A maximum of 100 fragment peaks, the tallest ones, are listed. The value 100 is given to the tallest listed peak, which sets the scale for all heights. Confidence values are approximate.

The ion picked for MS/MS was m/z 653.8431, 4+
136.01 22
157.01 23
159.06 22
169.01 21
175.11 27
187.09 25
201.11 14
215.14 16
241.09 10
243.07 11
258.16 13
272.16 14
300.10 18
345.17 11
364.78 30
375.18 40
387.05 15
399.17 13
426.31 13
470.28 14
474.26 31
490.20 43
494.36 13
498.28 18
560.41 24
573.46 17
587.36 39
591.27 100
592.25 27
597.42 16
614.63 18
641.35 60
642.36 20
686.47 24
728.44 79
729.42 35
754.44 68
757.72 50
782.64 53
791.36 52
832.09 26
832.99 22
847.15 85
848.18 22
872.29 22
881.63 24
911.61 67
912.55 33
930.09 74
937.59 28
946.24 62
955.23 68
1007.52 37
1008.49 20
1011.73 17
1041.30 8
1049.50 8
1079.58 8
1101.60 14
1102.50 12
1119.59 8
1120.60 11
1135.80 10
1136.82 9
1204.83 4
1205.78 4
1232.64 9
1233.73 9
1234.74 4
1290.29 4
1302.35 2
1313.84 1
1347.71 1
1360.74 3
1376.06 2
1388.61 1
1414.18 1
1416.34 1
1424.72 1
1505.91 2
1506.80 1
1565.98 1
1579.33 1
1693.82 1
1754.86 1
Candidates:
  ELRLEIPVSRLEQEESLTDAER: 0.99
Modifications: none | Formula: C110H186N32O41 | Theoretical neutral mass: 2611.3453 Da | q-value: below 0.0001 | Residues the ladder does not order: E1-L2, L4-E5, S9-R10, L11-Q13, A20-E21
Ion assignments: 157.01 y1-18; 175.11 y1; 215.14 a2; 243.07 b2; 375.18 y3; 399.17 b3; 426.31 b7^2; 490.20 y4; 494.36 b4-18; 591.27 y5; 592.25 y5 iso1; 597.42 b10^2; 641.35 b5; 642.36 b5 iso1; 754.44 b6; 782.64 b13^2; 791.36 y7; 832.09 y14^2; 847.15 b14^2; 881.63 y15^2; 911.61 b15^2; 930.09 y16^2; 946.24 b16-18^2; 955.23 b16^2; 1011.73 b17^2; 1049.50 y9; 1119.59 b19^2

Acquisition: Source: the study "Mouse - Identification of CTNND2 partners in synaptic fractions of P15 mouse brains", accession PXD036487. Taxonomy: Mus musculus. Recorded for this sample: strain: Swiss; material: brain synaptic membrane fraction; time: postnatal day 15. Peptides were generated by digestion with trypsin. Instrument = Orbitrap Fusion; fragmentation = HCD. MS2 resolution: low (0.5 m/z tolerance).